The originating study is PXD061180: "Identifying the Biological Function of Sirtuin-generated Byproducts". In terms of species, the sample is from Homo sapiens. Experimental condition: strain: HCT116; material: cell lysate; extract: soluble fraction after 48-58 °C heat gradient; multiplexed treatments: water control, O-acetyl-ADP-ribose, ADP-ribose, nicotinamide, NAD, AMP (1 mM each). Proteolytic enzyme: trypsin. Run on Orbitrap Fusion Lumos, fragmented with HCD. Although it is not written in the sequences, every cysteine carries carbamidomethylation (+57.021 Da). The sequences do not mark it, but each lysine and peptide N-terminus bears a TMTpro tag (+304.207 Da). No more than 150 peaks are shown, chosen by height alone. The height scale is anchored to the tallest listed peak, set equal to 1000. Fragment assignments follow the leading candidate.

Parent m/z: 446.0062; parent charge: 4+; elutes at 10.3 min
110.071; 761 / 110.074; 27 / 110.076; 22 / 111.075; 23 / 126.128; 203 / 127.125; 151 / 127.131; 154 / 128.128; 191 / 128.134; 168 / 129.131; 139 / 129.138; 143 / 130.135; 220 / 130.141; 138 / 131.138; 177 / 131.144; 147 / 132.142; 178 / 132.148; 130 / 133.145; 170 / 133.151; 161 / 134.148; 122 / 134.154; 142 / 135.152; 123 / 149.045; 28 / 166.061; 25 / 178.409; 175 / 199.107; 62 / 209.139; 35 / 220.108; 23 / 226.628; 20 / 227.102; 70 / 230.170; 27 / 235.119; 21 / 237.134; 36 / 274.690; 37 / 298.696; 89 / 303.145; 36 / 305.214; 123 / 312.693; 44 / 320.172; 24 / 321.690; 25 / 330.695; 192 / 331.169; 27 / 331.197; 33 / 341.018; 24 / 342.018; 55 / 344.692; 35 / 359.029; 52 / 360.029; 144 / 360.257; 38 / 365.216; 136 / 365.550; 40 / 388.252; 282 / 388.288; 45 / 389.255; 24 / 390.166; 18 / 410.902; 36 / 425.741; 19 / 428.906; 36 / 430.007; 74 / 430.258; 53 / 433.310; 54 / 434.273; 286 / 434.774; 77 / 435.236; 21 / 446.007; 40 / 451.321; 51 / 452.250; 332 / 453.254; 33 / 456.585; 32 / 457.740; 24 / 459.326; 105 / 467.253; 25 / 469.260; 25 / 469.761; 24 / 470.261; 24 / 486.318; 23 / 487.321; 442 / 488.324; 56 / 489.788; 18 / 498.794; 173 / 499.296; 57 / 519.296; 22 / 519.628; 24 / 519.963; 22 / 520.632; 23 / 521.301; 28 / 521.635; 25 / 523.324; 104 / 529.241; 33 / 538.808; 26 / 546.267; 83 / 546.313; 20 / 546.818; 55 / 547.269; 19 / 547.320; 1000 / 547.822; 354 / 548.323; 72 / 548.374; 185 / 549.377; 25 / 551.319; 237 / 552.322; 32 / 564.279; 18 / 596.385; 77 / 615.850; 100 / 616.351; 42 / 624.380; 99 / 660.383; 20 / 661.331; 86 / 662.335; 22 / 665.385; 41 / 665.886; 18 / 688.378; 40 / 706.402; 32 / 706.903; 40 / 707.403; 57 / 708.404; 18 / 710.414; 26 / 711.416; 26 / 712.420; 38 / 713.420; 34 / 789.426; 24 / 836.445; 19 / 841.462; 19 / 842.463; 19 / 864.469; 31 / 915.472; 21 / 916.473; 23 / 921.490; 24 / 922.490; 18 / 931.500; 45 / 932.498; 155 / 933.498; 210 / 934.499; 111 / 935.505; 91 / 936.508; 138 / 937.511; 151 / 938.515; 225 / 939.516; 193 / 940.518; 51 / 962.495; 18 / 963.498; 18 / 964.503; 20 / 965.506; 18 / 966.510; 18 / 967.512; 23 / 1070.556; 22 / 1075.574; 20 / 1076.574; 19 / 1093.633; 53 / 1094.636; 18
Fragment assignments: H immonium = 110.071; H immonium iso1 = 111.075; reporter = 126.128; reporter = 127.125; reporter = 127.131; reporter = 128.128; reporter = 128.134; reporter = 129.131; reporter = 129.138; reporter = 130.135; reporter = 130.141; reporter = 131.138; reporter = 131.144; reporter = 132.142; reporter = 132.148; reporter = 133.145; reporter = 133.151; reporter = 134.148; reporter = 134.154; reporter = 135.152; int. PE-CO = 199.107; int. VH-CO = 209.139; int. PE = 227.102; int. HP = 235.119; int. VH = 237.134; y2 2+ = 274.690; tag ion = 305.214; int. YR = 320.172; b3 2+ = 344.692; y6 3+ = 365.216; y6 3+ iso1 = 365.550; int. PEY = 390.166; y7 3+ = 410.902; precursor-CH4SO 4+ = 430.007; precursor-CH4SO 4+ iso1 = 430.258; y1-H2O = 433.310; y4 2+ = 434.273; y4 2+ iso1 = 434.774; precursor 4+ = 446.007; y1 = 451.321; b1 = 452.250; b1 iso1 = 453.254; b5 2+ = 457.740; b2-CH4SO = 487.321; b2-CH4SO iso1 = 488.324; y5-H2O 2+ = 489.788; y5 2+ = 498.794; y5 2+ iso1 = 499.296; a2 = 523.324; y6-NH3 2+ = 538.808; int. PEYR = 546.267; int. PEYR iso1 = 547.269; y6 2+ = 547.320; y6 2+ iso1 = 547.822; y6 2+ iso2 = 548.323; y2 = 548.374; y2 iso1 = 549.377; b2 = 551.319; b2 iso1 = 552.322; y7 2+ = 615.850; y7 2+ iso1 = 616.351; b3-CH4SO = 624.380; a3 = 660.383; y8 2+ = 665.385; y8 2+ iso1 = 665.886; b3 = 688.378; y6 = 1093.633; y6 iso1 = 1094.636
Proposed sequence: M(ox)VHPEYRPK 99%
Monoisotopic mass: 1779.9951 Da | Error: +0.3 ppm | Explained intensity: 67% | Bond coverage: 7 of 8 | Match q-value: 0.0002 | Protein match: Casein kinase II subunit beta (CSNK2B, P67870) | Residues: 169-177 | Organism: Homo sapiens